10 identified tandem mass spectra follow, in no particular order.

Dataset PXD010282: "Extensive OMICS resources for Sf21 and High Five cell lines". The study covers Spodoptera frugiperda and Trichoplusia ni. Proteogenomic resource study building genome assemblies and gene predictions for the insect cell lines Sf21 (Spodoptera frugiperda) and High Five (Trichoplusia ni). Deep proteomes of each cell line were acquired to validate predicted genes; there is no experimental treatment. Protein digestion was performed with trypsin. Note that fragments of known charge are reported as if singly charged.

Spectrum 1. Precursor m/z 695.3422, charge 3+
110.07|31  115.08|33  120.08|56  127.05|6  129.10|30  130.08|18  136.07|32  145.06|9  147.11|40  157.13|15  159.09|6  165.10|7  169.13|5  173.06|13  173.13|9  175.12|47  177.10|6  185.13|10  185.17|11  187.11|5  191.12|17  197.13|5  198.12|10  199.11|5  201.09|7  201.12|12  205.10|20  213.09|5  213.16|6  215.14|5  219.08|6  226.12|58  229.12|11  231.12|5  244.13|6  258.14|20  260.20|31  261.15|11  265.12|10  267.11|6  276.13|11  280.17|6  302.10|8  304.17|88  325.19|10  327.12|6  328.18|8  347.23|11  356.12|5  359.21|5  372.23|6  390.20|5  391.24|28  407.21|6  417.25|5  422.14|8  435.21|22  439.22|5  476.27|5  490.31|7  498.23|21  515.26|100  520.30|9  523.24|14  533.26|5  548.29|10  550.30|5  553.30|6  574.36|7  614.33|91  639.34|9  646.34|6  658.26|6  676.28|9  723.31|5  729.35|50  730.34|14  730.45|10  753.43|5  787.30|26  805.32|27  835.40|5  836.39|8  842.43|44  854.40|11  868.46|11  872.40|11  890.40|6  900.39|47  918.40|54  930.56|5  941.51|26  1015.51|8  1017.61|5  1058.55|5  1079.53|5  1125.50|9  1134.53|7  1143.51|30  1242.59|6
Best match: EYM(ox)VHELPQVLDVPQDR
P(correct): 0.99
Interpreted peaks: 110.07: immonium H, 136.07: immonium Y, 169.13: int(VP-CO), 175.12: y1+, 185.17: int(VL-CO), 197.13: int(VP), 198.12: int(PQ-CO), 201.12: int(LD-CO), 213.16: int(VL), 226.12: int(PQ), 229.12: int(LD), 258.14: y4++, 265.12: a2+, 267.11: int(HE), 325.19: int(PQV), 328.18: int(VLD), 422.14: b3-H2O+, 498.23: y4-NH3+, 515.26: y4+, 553.30: int(PQVLD), 614.33: y5+, 658.26: b5-H2O+, 676.28: b5+, 729.35: y6+, 787.30: b6-H2O+, 805.32: b6+, 842.43: y7+, 854.40: b7-CH4SO+, 890.40: a7+, 900.39: b7-H2O+, 918.40: b7+, 941.51: y8+, 1125.50: b9-H2O+, 1143.51: b9+, 1242.59: b10+

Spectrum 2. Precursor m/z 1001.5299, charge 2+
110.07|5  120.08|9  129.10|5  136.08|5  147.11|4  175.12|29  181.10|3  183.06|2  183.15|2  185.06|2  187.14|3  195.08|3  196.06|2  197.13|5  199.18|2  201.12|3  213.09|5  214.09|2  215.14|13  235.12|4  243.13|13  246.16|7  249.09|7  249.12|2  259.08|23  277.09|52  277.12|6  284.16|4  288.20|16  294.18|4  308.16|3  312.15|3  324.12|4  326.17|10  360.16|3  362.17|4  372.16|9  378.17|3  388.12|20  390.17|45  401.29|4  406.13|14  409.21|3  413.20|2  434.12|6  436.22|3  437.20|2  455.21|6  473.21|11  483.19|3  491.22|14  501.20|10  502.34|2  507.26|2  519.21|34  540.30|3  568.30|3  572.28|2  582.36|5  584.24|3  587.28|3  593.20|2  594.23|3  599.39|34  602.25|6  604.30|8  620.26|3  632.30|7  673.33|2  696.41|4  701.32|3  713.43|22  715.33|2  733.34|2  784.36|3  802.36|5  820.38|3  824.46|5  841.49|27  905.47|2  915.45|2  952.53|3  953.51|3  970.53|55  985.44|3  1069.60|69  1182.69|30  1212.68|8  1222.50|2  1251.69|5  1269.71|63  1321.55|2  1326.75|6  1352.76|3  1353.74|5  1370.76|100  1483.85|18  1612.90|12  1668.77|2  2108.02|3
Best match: IEM(ox)EITSLVEQNPTLLR
P(correct): 0.99
Interpreted peaks: 175.12: y1+, 201.12: int(SL), 215.14: a2+, 243.13: b2+, 249.09: int(EM(ox)-CO), 259.08: int(EM(ox)-H2O), 277.09: int(EM(ox)), 288.20: y2+, 326.17: b3-CH4SO+, 362.17: a3+, 372.16: b3-H2O+, 388.12: int(EM(ox)E-H2O), 390.17: b3+, 401.29: y3+, 406.13: int(EM(ox)E), 491.22: a4+, 501.20: b4-H2O+, 502.34: y4+, 519.21: b4+, 568.30: b5-CH4SO+, 582.36: y5-NH3+, 599.39: y5+, 604.30: a5+, 632.30: b5+, 696.41: y6-NH3+, 713.43: y6+, 733.34: b6+, 802.36: b7-H2O+, 820.38: b7+, 824.46: y7-NH3+, 841.49: y7+, 915.45: b8-H2O+, 952.53: y8-H2O+, 953.51: y8-NH3+, 970.53: y8+, 1069.60: y9+, 1182.69: y10+, 1269.71: y11+, 1352.76: y12-H2O+, 1353.74: y12-NH3+, 1370.76: y12+, 1483.85: y13+, 1612.90: y14+

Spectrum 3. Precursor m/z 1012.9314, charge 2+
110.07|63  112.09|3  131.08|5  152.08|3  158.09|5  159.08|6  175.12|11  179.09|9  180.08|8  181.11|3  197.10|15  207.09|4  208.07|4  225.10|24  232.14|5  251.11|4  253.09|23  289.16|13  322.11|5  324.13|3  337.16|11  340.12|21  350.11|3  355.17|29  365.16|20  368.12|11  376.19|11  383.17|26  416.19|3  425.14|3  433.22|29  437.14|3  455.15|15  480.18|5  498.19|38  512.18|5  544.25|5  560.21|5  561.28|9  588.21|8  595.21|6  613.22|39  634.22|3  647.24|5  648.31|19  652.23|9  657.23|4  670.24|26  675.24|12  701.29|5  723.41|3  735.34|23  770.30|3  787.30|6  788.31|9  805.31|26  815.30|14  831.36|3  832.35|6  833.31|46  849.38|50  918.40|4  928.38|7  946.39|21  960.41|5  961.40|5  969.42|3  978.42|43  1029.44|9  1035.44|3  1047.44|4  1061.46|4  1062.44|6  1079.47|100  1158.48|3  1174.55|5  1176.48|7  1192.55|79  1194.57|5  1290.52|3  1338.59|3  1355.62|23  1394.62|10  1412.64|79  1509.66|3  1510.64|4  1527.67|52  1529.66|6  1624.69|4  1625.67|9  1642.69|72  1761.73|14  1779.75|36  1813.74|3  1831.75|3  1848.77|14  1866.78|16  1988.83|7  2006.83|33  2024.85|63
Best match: SASHDDGYLTENSSQGSGGR
P(correct): 0.99
Interpreted peaks: 110.07: immonium H, 112.09: immonium R-NH3, 131.08: a2+, 158.09: y1-NH3+, 159.08: b2+, 175.12: y1+, 197.10: int(SH-CO), 207.09: int(SH-H2O), 225.10: int(SH), 232.14: y2+, 253.09: int(HD), 289.16: y3+, 322.11: int(SHD-H2O), 340.12: int(SHD), 355.17: a4+, 365.16: b4-H2O+, 368.12: int(HDD), 376.19: y4+, 383.17: b4+, 416.19: y5-NH3+, 425.14: int(HDDG), 433.22: y5+, 455.15: int(SHDD), 480.18: b5-H2O+, 498.19: b5+, 544.25: y6-NH3+, 561.28: y6+, 595.21: b6-H2O+, 613.22: b6+, 648.31: y7+, 652.23: b7-H2O+, 670.24: b7+, 735.34: y8+, 788.31: b15-NH3++, 805.31: a8+, 815.30: b8-H2O+, 832.35: y9-NH3+, 833.31: b8+, 849.38: y9+, 918.40: a9+, 928.38: b9-H2O+, 946.39: b9+, 960.41: y10-H2O+, 961.40: y10-NH3+, 969.42: y19++, 978.42: y10+, 1029.44: b10-H2O+, 1047.44: b10+, 1061.46: y11-H2O+, 1062.44: y11-NH3+, 1079.47: y11+, 1174.55: y12-H2O+, 1176.48: b11+, 1192.55: y12+, 1290.52: b12+, 1338.59: y13-NH3+, 1355.62: y13+, 1394.62: y14-H2O+, 1412.64: y14+, 1509.66: y15-H2O+, 1510.64: y15-NH3+, 1527.67: y15+, 1624.69: y16-H2O+, 1625.67: y16-NH3+, 1642.69: y16+, 1761.73: y17-H2O+, 1779.75: y17+, 1848.77: y18-H2O+, 1866.78: y18+, 2024.85: prec+

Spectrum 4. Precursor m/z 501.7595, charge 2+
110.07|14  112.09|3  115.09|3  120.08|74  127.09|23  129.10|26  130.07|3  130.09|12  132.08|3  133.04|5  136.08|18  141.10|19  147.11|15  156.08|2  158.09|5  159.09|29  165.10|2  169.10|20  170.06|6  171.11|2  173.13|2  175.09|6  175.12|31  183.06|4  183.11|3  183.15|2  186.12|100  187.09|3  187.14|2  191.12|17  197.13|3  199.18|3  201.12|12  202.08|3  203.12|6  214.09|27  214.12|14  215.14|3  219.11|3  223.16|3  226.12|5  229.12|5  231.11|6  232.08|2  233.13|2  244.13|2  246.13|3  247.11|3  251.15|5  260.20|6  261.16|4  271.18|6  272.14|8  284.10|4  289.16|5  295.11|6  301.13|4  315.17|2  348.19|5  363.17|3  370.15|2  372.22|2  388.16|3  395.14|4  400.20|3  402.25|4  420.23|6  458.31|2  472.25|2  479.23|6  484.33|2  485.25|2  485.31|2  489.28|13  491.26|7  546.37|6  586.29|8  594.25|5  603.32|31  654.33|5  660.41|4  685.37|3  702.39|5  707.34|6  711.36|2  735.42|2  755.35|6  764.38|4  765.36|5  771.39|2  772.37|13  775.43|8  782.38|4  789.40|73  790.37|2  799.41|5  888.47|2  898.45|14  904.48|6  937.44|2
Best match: NVWNSLNR
P(correct): 0.99
Interpreted peaks: 112.09: immonium R-NH3, 158.09: y1-NH3+, 159.09: immonium W, 175.12: y1+, 186.12: a2+, 214.12: b2+, 272.14: y2-NH3+, 289.16: y2+, 315.17: int(NSL), 370.15: int(WNS-H2O), 388.16: int(WNS), 400.20: b3+, 402.25: y3+, 472.25: y4-NH3+, 489.28: y4+, 586.29: y5-NH3+, 603.32: y5+, 771.39: y6-H2O+, 772.37: y6-NH3+, 789.40: y6+, 888.47: y7+

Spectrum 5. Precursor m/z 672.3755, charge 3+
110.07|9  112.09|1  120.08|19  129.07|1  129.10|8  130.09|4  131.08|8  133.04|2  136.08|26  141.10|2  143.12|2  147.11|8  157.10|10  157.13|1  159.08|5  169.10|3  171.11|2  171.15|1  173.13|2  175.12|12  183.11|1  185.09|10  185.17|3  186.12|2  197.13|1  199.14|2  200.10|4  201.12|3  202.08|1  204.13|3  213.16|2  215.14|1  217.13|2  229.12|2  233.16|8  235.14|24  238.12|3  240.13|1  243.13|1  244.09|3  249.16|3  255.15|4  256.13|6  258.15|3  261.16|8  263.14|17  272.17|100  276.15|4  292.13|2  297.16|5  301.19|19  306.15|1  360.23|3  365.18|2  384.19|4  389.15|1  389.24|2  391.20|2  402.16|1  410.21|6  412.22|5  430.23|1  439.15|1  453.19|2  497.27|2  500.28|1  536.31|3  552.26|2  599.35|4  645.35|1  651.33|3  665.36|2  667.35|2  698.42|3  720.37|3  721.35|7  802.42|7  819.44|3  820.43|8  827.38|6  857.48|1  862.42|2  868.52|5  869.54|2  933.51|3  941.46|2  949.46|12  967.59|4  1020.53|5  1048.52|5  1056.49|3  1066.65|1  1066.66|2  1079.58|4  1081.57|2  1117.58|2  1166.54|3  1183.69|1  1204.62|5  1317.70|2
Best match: SPAQLPAHM(ox)VVGLVVIDPR
P(correct): 0.99
Interpreted peaks: 110.07: immonium H, 112.09: immonium R-NH3, 157.10: a2+, 175.12: y1+, 185.09: b2+, 238.12: b3-H2O+, 255.15: y2-NH3+, 256.13: b3+, 272.17: y2+, 297.16: int(PAQ), 306.15: int(PAH), 384.19: b4+, 453.19: int(PAHM(ox)), 497.27: b5+, 500.28: y4+, 552.26: int(PAHM(ox)V), 599.35: y5+, 665.36: b7+, 698.42: y6+, 802.42: b8+, 868.52: y8+, 949.46: b9+, 967.59: y9+, 1020.53: a10+, 1048.52: b10+, 1066.66: y10+, 1204.62: b12+, 1317.70: b13+

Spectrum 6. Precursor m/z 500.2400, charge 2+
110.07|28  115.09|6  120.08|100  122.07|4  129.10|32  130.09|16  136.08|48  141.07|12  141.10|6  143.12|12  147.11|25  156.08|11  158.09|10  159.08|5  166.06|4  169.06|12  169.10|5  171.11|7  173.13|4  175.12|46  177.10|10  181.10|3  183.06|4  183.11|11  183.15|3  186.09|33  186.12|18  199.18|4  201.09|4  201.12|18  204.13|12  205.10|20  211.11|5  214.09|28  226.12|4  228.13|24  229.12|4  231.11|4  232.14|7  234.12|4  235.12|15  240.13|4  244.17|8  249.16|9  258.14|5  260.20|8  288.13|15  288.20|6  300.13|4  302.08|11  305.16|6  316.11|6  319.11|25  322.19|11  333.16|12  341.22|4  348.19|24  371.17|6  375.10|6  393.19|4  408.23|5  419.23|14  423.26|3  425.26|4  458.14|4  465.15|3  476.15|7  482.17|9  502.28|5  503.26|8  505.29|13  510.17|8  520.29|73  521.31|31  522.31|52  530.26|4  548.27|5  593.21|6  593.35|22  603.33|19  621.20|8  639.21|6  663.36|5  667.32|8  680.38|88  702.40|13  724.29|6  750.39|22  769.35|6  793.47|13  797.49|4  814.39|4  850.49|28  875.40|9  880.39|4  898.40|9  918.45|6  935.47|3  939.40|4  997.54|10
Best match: ANFM(ox)PTFR
P(correct): 0.99
Interpreted peaks: 120.08: immonium F, 158.09: a2+, 169.06: b2-NH3+, 175.12: y1+, 186.09: b2+, 305.16: a3+, 322.19: y2+, 333.16: b3+, 502.28: y4-H2O+, 503.26: y4-NH3+, 520.29: y4+, 603.33: y5-CH4SO+, 667.32: y5+, 750.39: y6-CH4SO+, 814.39: y6+

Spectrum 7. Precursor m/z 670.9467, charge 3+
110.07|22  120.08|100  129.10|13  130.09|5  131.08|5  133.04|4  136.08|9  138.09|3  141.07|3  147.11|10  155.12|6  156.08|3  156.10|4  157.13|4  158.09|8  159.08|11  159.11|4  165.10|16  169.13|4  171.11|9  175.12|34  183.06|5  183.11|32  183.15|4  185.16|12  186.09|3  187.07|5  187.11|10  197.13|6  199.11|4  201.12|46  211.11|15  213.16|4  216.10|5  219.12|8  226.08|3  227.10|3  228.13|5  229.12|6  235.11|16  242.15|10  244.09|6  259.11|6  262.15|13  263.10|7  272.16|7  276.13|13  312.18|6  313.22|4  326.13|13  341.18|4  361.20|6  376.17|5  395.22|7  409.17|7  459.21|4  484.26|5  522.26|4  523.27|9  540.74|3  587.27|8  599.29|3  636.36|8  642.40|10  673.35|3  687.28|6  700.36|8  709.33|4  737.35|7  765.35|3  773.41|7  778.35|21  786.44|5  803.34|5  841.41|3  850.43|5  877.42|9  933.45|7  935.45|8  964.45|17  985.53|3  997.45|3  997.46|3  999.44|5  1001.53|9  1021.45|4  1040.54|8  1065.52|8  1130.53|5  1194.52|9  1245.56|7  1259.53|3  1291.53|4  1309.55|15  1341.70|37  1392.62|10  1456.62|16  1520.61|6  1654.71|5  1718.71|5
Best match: EVDFFDNM(ox)C(cam)HLQM(ox)HR
P(correct): 0.99
Interpreted peaks: 110.07: immonium H, 120.08: immonium F, 133.04: immonium C(cam), 158.09: y1-NH3+, 175.12: y1+, 201.12: a2+, 211.11: b2-H2O+, 229.12: b2+, 312.18: y2+, 326.13: b3-H2O+, 395.22: y3-CH4SO+, 459.21: y3+, 523.27: y4-CH4SO+, 587.27: y4+, 636.36: y5-CH4SO+, 687.28: y10++, 700.36: y5+, 773.41: y6-CH4SO+, 933.45: y7-CH4SO+, 997.45: y7+, 1194.52: y9-CH4SO+, 1309.55: y10-CH4SO+, 1456.62: y11-CH4SO+, 1520.61: y11+, 1718.71: y13-CH4SO+

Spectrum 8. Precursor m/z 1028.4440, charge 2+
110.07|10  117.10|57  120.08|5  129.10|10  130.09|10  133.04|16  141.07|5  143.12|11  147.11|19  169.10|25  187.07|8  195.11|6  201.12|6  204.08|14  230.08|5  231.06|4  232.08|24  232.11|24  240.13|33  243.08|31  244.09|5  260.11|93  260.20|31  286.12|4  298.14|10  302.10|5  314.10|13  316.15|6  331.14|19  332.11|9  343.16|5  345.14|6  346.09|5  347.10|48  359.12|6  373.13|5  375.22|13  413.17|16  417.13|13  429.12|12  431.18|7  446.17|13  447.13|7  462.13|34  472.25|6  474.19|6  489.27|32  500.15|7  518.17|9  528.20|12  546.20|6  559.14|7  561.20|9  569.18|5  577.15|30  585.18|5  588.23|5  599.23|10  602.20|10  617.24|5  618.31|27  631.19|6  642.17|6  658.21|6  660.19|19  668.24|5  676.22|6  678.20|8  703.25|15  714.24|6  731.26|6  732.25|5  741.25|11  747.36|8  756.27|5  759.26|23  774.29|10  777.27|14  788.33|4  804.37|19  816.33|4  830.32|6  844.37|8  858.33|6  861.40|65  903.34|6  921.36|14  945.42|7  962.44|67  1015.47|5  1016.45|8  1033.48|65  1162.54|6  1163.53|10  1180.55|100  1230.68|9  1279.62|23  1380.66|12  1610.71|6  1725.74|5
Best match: VC(cam)ADDDTVFATGGEENDLK
P(correct): 0.99
Interpreted peaks: 120.08: immonium F, 129.10: y1-H2O+, 130.09: y1-NH3+, 133.04: immonium C(cam), 147.11: y1+, 187.07: int(AD), 201.12: int(TV), 204.08: int(C(cam)A-CO), 230.08: int(ND), 231.06: int(DD), 232.08: int(C(cam)A), 232.11: a2+, 244.09: int(EN), 260.11: b2+, 260.20: y2+, 298.14: int(DTV-H2O), 302.10: int(ADD), 314.10: int(DDT-H2O), 316.15: int(DTV), 331.14: b3+, 332.11: int(DDT), 343.16: int(NDL), 345.14: int(TGGE), 346.09: int(DDD), 347.10: int(C(cam)AD), 359.12: int(END), 373.13: int(EEN), 375.22: y3+, 417.13: int(ADDD), 431.18: int(DDTV), 446.17: b4+, 462.13: int(C(cam)ADD), 489.27: y4+, 561.20: b5+, 618.31: y5+, 676.22: b6+, 747.36: y6+, 759.26: b7-H2O+, 777.27: b7+, 804.37: y7+, 844.37: y8-NH3+, 858.33: b8-H2O+, 861.40: y8+, 945.42: y9-NH3+, 962.44: y9+, 1015.47: y10-H2O+, 1016.45: y10-NH3+, 1033.48: y10+, 1162.54: y11-H2O+, 1163.53: y11-NH3+, 1180.55: y11+, 1279.62: y12+, 1380.66: y13+, 1610.71: y15+, 1725.74: y16+

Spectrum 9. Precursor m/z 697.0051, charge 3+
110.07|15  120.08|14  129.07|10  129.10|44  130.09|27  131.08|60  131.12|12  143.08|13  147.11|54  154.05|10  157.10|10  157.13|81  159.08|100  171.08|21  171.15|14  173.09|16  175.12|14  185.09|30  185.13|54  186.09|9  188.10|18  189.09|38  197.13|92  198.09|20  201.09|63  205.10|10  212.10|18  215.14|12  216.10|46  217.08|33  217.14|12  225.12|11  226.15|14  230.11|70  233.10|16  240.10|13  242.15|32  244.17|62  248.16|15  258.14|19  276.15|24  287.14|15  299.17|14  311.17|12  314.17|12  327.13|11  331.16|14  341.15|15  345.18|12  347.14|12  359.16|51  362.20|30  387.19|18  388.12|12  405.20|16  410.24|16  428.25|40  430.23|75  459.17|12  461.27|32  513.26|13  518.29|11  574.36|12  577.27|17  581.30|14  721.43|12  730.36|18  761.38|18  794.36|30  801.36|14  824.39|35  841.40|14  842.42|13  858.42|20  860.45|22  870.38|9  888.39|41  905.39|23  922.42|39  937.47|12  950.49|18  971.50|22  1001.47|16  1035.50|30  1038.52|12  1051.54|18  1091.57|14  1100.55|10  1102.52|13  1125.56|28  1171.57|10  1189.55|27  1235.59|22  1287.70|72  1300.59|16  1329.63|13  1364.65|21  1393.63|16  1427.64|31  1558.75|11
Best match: LANTMLQQSTISSHM(ox)PGEK
P(correct): 0.99
Interpreted peaks: 110.07: immonium H, 129.10: y1-H2O+, 130.09: y1-NH3+, 147.11: y1+, 157.13: a2+, 185.13: b2+, 258.14: y2-H2O+, 276.15: y2+, 287.14: int(ANT), 299.17: b3+, 347.14: int(NTM), 430.23: y4+, 459.17: int(SSHM(ox)), 577.27: y5+, 801.36: y7+, 824.39: y8-CH4SO+, 870.38: y8-H2O+, 888.39: y8+, 937.47: y9-CH4SO+, 1001.47: y9+, 1038.52: y10-CH4SO+, 1102.52: y10+, 1125.56: y11-CH4SO+, 1189.55: y11+, 1300.59: y12-NH3+, 1558.75: y14+

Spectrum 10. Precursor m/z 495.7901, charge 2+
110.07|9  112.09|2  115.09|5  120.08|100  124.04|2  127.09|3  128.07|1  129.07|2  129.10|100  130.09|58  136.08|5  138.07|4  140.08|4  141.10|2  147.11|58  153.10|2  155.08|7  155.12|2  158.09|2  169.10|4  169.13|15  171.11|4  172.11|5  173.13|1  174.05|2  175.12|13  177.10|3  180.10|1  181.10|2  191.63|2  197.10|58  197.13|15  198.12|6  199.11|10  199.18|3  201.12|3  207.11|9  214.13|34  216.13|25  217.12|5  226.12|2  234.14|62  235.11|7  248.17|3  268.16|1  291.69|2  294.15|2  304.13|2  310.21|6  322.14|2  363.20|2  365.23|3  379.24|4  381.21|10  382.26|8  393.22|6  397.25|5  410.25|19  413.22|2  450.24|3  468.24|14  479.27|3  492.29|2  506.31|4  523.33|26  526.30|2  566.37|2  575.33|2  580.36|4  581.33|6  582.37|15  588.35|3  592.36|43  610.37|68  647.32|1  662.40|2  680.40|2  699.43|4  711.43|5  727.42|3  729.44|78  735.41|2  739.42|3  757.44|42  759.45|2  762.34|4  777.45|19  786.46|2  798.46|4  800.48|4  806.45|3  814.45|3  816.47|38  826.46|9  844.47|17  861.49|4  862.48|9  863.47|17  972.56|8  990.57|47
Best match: GRPVISFSK
P(correct): 0.99
Interpreted peaks: 112.09: immonium R-NH3, 120.08: immonium F, 129.10: y1-H2O+, 130.09: y1-NH3+, 147.11: y1+, 169.13: int(PV-CO), 173.13: int(IS-CO), 197.10: b2-NH3+, 197.13: int(PV), 201.12: int(IS), 207.11: int(SF-CO), 214.13: b2+, 216.13: y2-H2O+, 217.12: y2-NH3+, 234.14: y2+, 235.11: int(SF), 294.15: b3-NH3+, 304.13: int(SFS-H2O), 310.21: int(PVI), 322.14: int(SFS), 363.20: y3-H2O+, 381.21: y3+, 382.26: a4+, 393.22: b4-NH3+, 397.25: int(PVIS), 410.25: b4+, 450.24: y4-H2O+, 468.24: y4+, 506.31: b5-NH3+, 523.33: b5+, 581.33: y5+, 582.37: a6+, 592.36: b6-H2O+, 610.37: b6+, 680.40: y6+, 729.44: a7+, 739.42: b7-H2O+, 757.44: b7+, 777.45: y7+, 816.47: a8+, 826.46: b8-H2O+, 844.47: b8+, 990.57: prec+